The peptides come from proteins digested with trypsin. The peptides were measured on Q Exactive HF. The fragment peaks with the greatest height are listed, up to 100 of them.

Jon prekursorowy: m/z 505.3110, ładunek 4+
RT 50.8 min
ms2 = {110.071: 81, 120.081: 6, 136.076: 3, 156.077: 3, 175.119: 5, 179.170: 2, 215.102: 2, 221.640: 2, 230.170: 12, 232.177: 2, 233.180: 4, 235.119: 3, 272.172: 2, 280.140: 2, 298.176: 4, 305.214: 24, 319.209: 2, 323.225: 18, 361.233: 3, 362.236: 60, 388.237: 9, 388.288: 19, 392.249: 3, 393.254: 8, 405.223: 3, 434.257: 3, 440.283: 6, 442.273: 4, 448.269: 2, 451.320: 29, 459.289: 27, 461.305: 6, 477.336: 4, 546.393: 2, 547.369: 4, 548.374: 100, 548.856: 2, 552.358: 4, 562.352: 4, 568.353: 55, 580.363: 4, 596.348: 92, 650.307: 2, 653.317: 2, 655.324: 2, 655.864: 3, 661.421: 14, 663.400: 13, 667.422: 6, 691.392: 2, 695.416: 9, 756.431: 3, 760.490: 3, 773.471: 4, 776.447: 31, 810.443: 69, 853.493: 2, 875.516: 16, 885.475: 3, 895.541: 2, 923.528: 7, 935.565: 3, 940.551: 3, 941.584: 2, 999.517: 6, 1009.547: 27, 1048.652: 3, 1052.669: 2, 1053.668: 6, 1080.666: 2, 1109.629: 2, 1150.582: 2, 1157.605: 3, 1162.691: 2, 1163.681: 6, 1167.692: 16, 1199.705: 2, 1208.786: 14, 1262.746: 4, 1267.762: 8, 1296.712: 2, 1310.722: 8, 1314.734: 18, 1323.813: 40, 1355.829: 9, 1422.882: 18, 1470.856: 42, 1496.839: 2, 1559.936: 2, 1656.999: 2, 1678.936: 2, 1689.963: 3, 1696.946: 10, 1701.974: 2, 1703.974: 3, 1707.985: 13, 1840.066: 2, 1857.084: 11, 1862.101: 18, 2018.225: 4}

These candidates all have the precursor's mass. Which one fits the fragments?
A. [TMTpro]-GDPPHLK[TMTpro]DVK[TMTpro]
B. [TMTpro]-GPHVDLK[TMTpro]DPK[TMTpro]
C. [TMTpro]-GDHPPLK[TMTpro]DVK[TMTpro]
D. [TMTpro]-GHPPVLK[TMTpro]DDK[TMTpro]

B, i.e. [TMTpro]-GPHVDLK[TMTpro]DPK[TMTpro].

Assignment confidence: very strong
Ions assigned: 451.320 -> y1, 548.374 -> y2, 663.400 -> y3, 1208.786 -> y5, 1323.813 -> y6, 1422.882 -> y7, 1559.936 -> y8, 1656.999 -> y9, 362.236 -> b1, 459.289 -> b2, 596.348 -> b3, 695.416 -> b4, 810.443 -> b5, 923.528 -> b6, 1355.829 -> b7, 1470.856 -> b8, 568.353 -> a3, 667.422 -> a4, 2018.225 -> precursor, 215.102 -> int(VD), 235.119 -> int(PH), 546.393 -> int(LK[TMTpro]), 661.421 -> int(DLK[TMTpro]), 760.490 -> int(VDLK[TMTpro]), 776.447 -> int(DLK[TMTpro]D), 110.071 -> Imm-H, 305.214 -> whole tag